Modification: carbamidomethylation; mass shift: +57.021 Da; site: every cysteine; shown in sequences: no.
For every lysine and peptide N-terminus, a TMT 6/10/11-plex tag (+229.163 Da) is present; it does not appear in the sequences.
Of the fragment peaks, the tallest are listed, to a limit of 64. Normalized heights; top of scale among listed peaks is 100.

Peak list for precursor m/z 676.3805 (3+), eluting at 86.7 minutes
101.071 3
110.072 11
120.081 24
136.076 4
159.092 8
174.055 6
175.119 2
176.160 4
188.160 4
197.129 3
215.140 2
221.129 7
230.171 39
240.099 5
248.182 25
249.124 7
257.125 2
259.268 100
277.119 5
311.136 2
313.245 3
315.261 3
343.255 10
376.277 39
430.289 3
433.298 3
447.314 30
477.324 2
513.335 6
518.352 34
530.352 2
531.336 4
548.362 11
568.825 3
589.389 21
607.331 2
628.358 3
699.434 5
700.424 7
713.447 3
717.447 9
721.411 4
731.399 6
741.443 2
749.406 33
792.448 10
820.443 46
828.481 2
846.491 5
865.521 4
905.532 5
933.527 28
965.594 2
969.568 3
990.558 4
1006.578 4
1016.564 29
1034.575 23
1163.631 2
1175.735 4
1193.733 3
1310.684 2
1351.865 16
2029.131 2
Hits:
#1 LSTW[Dioxidation]ALTFEQAAAK	fairly high, 90%
Modified residues: dioxidation on W4; Formula: C87[13C]8H149N19[15N]2O27; Share of listed intensity explained: 65%; Bond coverage: 13 of 13; Protein's organism: Bacillus subtilis; Neutral mass: 2026.120 Da; Order taken from the database: none
Labelled peaks:
m/z 376.277: y1
m/z 447.314: y2
m/z 518.352: y3
m/z 589.389: y4
m/z 717.447: y5
m/z 846.491: y6
m/z 343.255: b1
m/z 430.289: b2
m/z 531.336: b3
m/z 749.406: b4
m/z 820.443: b5
m/z 933.527: b6
m/z 1034.575: b7
m/z 1310.684: b9
m/z 700.424: y5-NH3
m/z 828.481: y6-H2O
m/z 731.399: b4-H2O
m/z 1016.564: b7-H2O
m/z 1163.631: b8-H2O
m/z 315.261: a1
m/z 721.411: a4
m/z 792.448: a5
m/z 905.532: a6
m/z 1006.578: a7
m/z 197.129: int. LT-H2O
m/z 215.140: int. LT
m/z 221.129: int. TF-CO
m/z 249.124: int. TF
m/z 277.119: int. FE
m/z 101.071: immonium Q
m/z 120.081: immonium F
m/z 159.092: immonium W
m/z 230.171: whole tag

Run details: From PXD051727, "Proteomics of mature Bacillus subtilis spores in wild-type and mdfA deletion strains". Sample source (organism): Bacillus subtilis PY79. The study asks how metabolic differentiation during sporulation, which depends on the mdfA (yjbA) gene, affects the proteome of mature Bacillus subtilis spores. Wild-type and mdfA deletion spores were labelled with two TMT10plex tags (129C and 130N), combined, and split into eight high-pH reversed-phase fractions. Sample conditions: strain: PY79; material: mature spores; extract: high pH reversed-phase peptide fraction; fraction: 7. The peptides come from proteins digested with trypsin. Measured on Orbitrap Fusion.